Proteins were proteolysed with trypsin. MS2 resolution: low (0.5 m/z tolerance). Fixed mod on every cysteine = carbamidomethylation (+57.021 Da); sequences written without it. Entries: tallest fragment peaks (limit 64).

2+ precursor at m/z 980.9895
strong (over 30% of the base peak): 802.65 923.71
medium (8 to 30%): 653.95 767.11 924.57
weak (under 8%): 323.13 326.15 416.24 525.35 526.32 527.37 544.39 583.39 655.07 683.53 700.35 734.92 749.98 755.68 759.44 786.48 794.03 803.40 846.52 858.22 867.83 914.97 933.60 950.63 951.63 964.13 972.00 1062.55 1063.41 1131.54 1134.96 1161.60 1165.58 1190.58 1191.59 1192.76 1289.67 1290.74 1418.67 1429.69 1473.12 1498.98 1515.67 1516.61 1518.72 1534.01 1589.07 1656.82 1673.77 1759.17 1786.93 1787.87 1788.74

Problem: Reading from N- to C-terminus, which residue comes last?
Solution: The residue is arginine (R).

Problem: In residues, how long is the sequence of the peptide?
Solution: 16 amino acid residues.

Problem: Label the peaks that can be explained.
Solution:
653.95: y_10++
683.53: y_5-NH3
767.11: y_12++
802.65: y_13++
846.52: y_6-NH3
923.71: y_15++
933.60: y_7-NH3
950.63: y_7
951.63: y_7 isotope
972.00: prec-H2O++
1190.58: y_9-NH3
1191.59: y_9-NH3 isotope
1418.67: y_11-NH3
1515.67: y_12-NH3
1516.61: y_12-NH3 isotope
1673.77: b_14
1786.93: b_15
1787.87: b_15 isotope

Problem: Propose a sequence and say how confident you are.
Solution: DLEAPEVQESYRQQLR
Assignment confidence: firm

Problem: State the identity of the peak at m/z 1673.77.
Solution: The peak at m/z 1673.77 belongs to b_14, i.e. the first 14 residues (DLEAPEVQESYRQQ), charge 1+.

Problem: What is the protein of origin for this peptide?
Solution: Large proline-rich protein BAG6 (BAG6, P46379), residues 1088 to 1103.